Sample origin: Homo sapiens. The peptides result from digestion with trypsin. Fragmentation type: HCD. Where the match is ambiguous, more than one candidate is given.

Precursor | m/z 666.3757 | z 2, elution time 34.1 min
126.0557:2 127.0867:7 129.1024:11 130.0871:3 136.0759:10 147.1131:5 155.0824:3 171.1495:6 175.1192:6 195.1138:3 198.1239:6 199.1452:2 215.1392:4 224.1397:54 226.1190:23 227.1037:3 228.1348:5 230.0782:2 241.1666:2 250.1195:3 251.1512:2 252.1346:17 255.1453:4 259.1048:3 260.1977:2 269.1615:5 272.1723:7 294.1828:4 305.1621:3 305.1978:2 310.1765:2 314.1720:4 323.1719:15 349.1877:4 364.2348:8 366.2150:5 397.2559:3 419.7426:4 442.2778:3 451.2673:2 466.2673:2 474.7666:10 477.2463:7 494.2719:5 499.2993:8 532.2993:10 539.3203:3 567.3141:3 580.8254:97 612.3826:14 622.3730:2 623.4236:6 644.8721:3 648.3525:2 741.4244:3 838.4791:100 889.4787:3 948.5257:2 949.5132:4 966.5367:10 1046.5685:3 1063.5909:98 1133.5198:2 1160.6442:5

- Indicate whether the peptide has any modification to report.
  Yes, modified as follows: carbamylation on the N-terminus.

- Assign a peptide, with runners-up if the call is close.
  (carb)-KPPQPELGGLPR (0.99)

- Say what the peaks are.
  175.12 (y1), 272.17 (y2), 442.28 (y4), 499.30 (y5), 612.38 (y6), 741.42 (y7), 838.48 (y8), 419.74 (y8++), 966.54 (y9), 1063.59 (y10), 532.30 (y10++), 1160.64 (y11), 580.83 (y11++), 269.16 (b2), 366.22 (b3), 494.27 (b4), 255.15 (y2-NH3), 948.53 (y9-H2O), 949.51 (y9-NH3), 474.77 (y9-H2O++), 1046.57 (y10-NH3), 251.15 (b2-H2O), 252.13 (b2-NH3), 349.19 (b3-NH3), 477.25 (b4-NH3), 241.17 (a2), 195.11 (internal PP), 198.12 (internal PQ-CO), 226.12 (internal PQ), 227.10 (internal PE), 228.13 (internal LGG), 323.17 (internal PPQ), 567.31 (internal PELGGL)

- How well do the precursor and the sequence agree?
  theoretical_mz=666.3751; error=+0.8 ppm.

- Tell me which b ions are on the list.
  b2, b3 and b4.

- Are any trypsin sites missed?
  None were missed.